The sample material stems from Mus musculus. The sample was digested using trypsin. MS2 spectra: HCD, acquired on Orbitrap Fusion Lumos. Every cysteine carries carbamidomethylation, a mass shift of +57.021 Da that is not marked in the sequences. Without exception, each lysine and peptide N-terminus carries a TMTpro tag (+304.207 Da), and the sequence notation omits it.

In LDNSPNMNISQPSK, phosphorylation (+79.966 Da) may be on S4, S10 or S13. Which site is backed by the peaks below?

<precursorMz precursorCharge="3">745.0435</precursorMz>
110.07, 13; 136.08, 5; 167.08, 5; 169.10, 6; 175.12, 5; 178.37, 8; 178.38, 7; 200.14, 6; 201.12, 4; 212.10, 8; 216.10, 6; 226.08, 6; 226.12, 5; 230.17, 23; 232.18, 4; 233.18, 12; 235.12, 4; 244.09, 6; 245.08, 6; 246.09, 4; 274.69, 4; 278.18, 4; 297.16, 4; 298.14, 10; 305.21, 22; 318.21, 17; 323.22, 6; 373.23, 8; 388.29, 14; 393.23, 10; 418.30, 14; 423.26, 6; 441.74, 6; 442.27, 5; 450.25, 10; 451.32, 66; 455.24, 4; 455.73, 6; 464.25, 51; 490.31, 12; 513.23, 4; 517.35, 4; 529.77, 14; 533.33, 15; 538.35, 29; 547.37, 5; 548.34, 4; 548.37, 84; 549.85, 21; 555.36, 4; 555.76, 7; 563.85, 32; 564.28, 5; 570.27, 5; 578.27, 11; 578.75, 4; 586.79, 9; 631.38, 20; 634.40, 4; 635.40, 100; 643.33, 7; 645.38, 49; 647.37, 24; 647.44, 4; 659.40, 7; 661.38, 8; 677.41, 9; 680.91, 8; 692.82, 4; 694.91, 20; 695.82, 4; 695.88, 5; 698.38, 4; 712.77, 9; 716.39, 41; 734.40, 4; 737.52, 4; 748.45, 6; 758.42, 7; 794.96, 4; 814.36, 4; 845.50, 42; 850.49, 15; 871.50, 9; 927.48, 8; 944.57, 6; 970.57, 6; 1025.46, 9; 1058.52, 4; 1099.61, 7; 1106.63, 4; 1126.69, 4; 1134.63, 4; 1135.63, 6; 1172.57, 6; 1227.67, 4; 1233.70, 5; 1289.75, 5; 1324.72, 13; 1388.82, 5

The modification sits at S4, so the peptide is LDNS[+79.9663]PNMNISQPSK. With the modification on S4 there is a fit to b4 at 814.36, y5 at 850.49 and b6 at 1025.46; with it on S10 there is not. The site that agrees with y3 2+ at 318.21, y2 at 538.35 and y3 at 635.40 is S4 and not S13.

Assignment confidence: 0.99
Assigned peaks: 305.21: cleaved tag; 318.21: y3 2+; 373.23: y4-H2O 2+; 418.30: b1; 451.32: y1; 533.33: b2; 538.35: y2; 570.27: int. PNMNI; 635.40: y3; 647.37: b3; 716.39: b4-H3PO4; 814.36: b4; 850.49: y5; 927.48: b6-H3PO4; 1025.46: b6; 1058.52: b7-H3PO4; 1172.57: b8-H3PO4